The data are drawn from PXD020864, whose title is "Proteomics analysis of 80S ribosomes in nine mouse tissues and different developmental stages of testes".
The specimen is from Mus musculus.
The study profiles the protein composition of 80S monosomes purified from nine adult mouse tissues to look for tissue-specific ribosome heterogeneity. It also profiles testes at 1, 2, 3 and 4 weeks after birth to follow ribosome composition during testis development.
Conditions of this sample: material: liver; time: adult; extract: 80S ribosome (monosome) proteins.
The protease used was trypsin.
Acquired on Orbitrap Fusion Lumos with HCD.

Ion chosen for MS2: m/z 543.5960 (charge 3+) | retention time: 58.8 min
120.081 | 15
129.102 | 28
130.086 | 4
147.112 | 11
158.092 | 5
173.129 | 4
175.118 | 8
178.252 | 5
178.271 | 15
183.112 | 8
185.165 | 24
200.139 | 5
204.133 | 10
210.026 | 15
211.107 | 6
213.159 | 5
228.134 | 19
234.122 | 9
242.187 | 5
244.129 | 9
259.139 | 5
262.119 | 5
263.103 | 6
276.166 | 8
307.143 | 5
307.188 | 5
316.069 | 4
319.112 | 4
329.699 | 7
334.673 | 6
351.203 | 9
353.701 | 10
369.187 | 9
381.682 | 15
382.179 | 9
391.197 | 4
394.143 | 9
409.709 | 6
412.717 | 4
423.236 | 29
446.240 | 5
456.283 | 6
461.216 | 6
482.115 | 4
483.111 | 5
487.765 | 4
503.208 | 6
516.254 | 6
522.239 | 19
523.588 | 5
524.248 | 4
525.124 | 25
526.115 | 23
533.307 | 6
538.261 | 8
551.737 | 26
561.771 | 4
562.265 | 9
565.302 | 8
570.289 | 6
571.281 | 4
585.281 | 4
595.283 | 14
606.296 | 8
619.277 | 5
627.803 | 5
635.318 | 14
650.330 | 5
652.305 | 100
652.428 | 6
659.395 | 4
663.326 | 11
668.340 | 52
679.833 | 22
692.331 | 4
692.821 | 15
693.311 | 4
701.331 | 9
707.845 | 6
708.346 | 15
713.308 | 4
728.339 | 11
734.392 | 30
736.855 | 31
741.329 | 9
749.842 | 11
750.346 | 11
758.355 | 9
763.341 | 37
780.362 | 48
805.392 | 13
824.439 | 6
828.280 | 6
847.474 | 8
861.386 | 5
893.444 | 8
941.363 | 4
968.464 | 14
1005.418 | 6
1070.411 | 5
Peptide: INFDK[Carbamyl]YHPGYFGK
Probability: 90%
Other possibilities: none
Mods: carbamylation on K5; Calculated mass: 1627.7783 Da; Source protein: Large ribosomal subunit protein uL15 (Rpl27a, P14115)
Peak identities:
120.081  imm(F)
129.102  y1-H2O
130.086  y1-NH3
147.112  y1
200.139  a2
204.133  y2
211.107  b2-NH3
228.134  b2
334.673  y6++
351.203  y3
561.771  y9-NH3++
570.289  y9++
571.281  y5
619.277  y10-NH3++
627.803  y10++
668.340  y6
692.331  y11-H2O++
692.821  y11-NH3++
701.331  y11++
749.842  y12-NH3++
750.346  y12-NH3++ iso1
758.355  y12++
805.392  y7
968.464  y8